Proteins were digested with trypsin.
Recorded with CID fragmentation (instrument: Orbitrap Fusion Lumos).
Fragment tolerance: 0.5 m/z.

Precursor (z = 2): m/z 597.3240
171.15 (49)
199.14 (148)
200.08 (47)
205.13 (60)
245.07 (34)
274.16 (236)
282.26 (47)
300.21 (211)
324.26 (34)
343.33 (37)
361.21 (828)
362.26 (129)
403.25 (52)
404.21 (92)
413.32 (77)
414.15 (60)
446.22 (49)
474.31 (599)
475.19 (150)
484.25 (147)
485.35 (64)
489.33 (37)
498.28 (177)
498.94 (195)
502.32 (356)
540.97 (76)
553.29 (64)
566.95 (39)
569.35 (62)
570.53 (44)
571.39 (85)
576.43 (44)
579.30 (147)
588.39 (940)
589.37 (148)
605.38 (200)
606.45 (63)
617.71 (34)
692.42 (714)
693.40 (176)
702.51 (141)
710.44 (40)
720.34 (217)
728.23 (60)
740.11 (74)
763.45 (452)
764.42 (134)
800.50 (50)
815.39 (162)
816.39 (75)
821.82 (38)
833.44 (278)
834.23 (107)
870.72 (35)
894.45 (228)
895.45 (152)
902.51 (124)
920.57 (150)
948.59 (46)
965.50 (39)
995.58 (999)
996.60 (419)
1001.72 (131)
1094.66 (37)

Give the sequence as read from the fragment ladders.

The precursor m/z of 597.3240 at charge 2+ translates to a neutral mass of 1192.633 Da.

y series read C-terminus first; origin at water plus a proton (19.018):
y2 274.16: +255.14 = a gap consistent with R + V
y3 361.21: +87.05 = S
y4 474.31: +113.10 = L/I
y5 605.38: +131.07 = M
y6 692.42: +87.04 = S
y7 763.45: +71.03 = A
y8 894.45: +131.00 = M
y9 995.58: +101.13 = T
y10 1094.66: +99.08 = V
Gap between the last y ion and the whole peptide (MH+): 98.98 = V

b ions: N-terminus first, starting mass one proton (1.007):
b2 199.14: +198.13 = a gap consistent with P + T, or V + V
b3 300.21: +101.07 = T
b5 502.32: +202.11 = a gap consistent with A + M, or D + S, or T + T
b7 720.34: +218.02 = a gap consistent with A + F, or A + M(+15.99), or M + S
b8 833.44: +113.10 = L/I
b9 920.57: +87.13 = S
Step from the final b ion to the whole peptide (MH+ - H2O): 255.06 = a gap consistent with R + V

Result: VVTMASMLS{255.14}, incomplete where a mass is shown. Read L as L or I.

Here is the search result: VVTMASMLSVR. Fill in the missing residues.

255.14 = VR (calculated 255.170)
Its calculated mass is 1192.631 Da, and the precursor gives 1192.633.

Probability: 99%
Peaks accounted for:
y2+ +VR	274.16
y3+ +S	361.21
y4+ +L	474.31
y5+ +M	605.38
y6+ +S	692.42
y7+ +A	763.45
y8+ +M	894.45
y9+ +T	995.58
y9++	498.28
y10+ +V	1094.66
b2+ +VV	199.14
b3+ +T	300.21
b5+ +MA	502.32
b7+ +SM	720.34
b8+ +L	833.44
b9+ +S	920.57
b3-H2O+	282.26
b4-H2O+	413.32
b5-H2O+	484.25
b6-H2O+	571.39
b8-H2O+	815.39
b9-H2O+	902.51
a2+	171.15
a4+	403.25
precursor-H2O++	588.39
y3+ M+1	362.26
y4+ M+1	475.19
b5-H2O+ M+1	485.35
y5+ M+1	606.45
y6+ M+1	693.40
y7+ M+1	764.42
b8-H2O+ M+1	816.39
y8+ M+1	895.45
y9+ M+1	996.60